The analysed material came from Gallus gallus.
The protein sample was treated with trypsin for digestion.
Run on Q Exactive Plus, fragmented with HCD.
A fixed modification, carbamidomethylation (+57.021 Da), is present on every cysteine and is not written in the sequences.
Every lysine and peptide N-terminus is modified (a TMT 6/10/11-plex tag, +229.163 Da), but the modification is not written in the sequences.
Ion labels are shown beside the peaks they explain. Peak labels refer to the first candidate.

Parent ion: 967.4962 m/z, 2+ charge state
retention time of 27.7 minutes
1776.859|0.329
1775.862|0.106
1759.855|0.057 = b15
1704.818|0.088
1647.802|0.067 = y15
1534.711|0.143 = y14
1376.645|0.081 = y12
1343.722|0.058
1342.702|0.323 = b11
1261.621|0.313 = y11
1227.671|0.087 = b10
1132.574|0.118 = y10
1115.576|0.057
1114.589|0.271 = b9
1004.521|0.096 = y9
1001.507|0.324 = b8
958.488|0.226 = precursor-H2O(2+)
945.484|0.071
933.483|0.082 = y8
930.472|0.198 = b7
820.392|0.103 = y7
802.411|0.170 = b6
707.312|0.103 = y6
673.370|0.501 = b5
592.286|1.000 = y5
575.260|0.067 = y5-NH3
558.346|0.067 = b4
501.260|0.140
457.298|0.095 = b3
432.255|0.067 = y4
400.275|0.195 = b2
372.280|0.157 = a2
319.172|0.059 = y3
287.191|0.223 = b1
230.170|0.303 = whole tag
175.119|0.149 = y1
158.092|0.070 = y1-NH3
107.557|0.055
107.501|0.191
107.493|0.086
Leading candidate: GLGTDEQAIIDCLGSR, probability 99%
Intensity explained: 83%; Backbone bonds with an ion: 14 of 15; Order not shown by the fragments: G14-S15